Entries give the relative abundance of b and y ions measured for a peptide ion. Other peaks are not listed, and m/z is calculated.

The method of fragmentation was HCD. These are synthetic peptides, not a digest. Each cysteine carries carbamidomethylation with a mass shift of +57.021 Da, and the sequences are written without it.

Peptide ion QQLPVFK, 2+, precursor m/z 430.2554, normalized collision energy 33
147.113|78 y1
245.655|5 y4^2
257.124|8 b2
294.181|100 y2
370.208|4 b3
393.250|17 y3
490.302|89 y4
603.386|27 y5

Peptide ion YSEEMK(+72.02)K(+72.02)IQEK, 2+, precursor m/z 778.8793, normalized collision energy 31
147.113|60 y1
251.103|62 b2
276.155|34 y2
359.211|3 y5^2
380.145|12 b3
404.214|77 y3
459.269|2 y6^2
509.188|12 b4
517.298|72 y4
524.789|12 y7^2
589.310|2 y8^2
640.228|15 b5
641.305|3 b9^2
717.414|100 y5
840.344|12 b6
917.530|55 y6
1040.460|2 b7
1048.571|57 y7
1177.613|76 y8
1306.656|50 y9
1393.688|14 y10

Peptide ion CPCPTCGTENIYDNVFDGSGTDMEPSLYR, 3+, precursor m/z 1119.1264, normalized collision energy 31
175.119|43 y1
338.182|24 y2
418.121|14 b3
451.266|1 y3
616.222|10 b5
635.351|100 y5
764.394|32 y6
776.252|8 b6
895.434|10 y7
934.322|7 b8
1010.461|9 y8
1063.364|3 b9
1111.509|11 y9
1168.530|39 y10
1177.407|20 b10
1255.562|18 y11
1290.491|10 b11
1312.584|20 y12
1427.611|14 y13
1453.554|6 b12
1568.581|3 b13
1574.679|19 y14
1781.693|9 b15
1787.791|2 y16

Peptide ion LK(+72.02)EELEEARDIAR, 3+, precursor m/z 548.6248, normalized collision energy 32
175.119|57 y1
246.156|40 y2
314.207|19 b2
343.192|1 b5^2
351.206|11 y6^2
359.240|7 y3
415.728|10 y7^2
443.250|14 b3
480.249|2 y8^2
536.791|13 y9^2
572.293|4 b4
585.804|1 b9^2
601.312|26 y10^2
643.317|2 b10^2
665.833|100 y11^2
685.377|2 b5
765.892|45 y12^2
814.419|1 b6
943.462|1 b7
1014.499|1 b8

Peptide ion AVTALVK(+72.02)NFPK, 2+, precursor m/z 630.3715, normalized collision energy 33
147.113|42 y1
171.113|60 b2
244.166|60 y2
272.160|34 b3
343.198|23 b4
391.234|26 y3
402.734|6 y6^2
456.282|13 b5
459.276|12 y7^2
505.277|32 y4
705.393|84 y5
804.461|100 y6
917.545|71 y7
988.583|43 y8
1089.630|62 y9

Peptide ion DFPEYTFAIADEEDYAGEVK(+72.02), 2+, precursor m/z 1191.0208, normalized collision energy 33
263.103|42 b2
360.155|37 b3
489.198|35 b4
575.304|36 y5
1226.506|50 y10
1297.543|100 y11
1410.627|32 y12
1481.664|44 y13

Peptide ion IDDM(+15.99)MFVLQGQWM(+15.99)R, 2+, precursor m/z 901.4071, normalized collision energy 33
175.119|46 y1
229.118|13 b2
322.154|8 y2
344.145|52 b3
491.181|26 b4
508.234|14 y3
622.221|12 b5
636.292|7 y4
693.314|64 y5
769.290|15 b6
821.372|49 y6
868.358|8 b7
934.456|100 y7
1033.525|64 y8
1180.593|46 y9
1311.634|17 y10

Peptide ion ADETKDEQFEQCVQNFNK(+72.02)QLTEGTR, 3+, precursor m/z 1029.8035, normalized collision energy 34
175.119|79 y1
187.071|20 b2
333.188|75 y3
417.162|14 b4
462.231|66 y4
563.278|82 y5
660.284|25 b6
661.281|19 b11^2
676.362|70 y6
789.326|15 b7
804.421|79 y7
917.385|26 b8
1004.537|44 y8
1064.453|15 b9
1118.580|100 y9
1193.496|21 b10
1265.648|56 y10
1379.691|50 y11
1507.750|54 y12
1606.818|17 y13

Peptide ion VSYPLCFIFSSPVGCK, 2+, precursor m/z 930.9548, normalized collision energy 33
147.113|25 y1
187.108|9 b2
307.143|19 y2
364.165|39 y3
447.224|8 b4
560.286|83 y5
647.318|35 y6
734.350|60 y7
881.419|100 y8
881.421|100 y15^2
994.503|57 y9
1141.571|50 y10
1301.602|54 y11
1301.623|54 b11
1414.686|17 y12
1511.739|21 y13

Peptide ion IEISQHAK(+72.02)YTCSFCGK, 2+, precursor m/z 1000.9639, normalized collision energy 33
147.113|18 y1
204.134|46 y2
243.134|100 b2
356.218|16 b3
708.367|29 b6
779.405|46 b7
979.521|50 b8
1142.584|24 b9